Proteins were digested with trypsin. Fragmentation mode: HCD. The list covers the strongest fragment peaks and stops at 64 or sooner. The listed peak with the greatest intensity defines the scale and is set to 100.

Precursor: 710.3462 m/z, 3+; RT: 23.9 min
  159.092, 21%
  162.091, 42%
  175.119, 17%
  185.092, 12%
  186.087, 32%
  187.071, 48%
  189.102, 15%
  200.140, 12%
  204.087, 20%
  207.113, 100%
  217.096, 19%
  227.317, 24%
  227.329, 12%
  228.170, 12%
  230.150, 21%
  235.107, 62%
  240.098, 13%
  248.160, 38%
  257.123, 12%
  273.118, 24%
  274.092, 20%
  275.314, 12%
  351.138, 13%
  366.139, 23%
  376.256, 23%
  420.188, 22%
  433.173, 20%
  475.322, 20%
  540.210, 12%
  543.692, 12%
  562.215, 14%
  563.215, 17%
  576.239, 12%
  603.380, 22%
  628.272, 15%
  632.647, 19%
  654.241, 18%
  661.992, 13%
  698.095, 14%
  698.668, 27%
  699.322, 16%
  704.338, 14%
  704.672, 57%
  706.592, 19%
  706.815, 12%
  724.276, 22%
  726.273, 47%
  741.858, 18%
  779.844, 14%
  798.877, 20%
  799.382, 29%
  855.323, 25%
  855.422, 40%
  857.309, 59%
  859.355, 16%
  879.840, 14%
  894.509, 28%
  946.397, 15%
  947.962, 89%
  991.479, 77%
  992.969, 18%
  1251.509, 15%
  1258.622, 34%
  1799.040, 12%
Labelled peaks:
internal-GQ 186.087
a2 207.113
b2-H2O 217.096
internal-VK 228.170
y2-H2O 230.150
b2 235.107
y2 248.160
internal-QQ 257.123
internal-SGQ 273.118
y3 376.256
b4 420.188
y4 475.322
y5 603.380
p-H2O+++ 704.338
p-NH3+++ 704.672
y12++ 741.858
y13++ 798.877
y13++ isotope 799.382
y14++ 855.422
y7 894.509
y16++ 947.962
y17++ 991.479
y10 1258.622
Putative peptide: FSGQLNSHGC[Carbamidomethyl]FYQQVKTK (confidence 99%)
PTMs: carbamidomethylation on C10
Molecular formula: C94H141N27O28S
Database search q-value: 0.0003
Residues whose order the peaks leave open: G3-Q4, S7-H8, G9-F11, Y12-Q13, T17-K18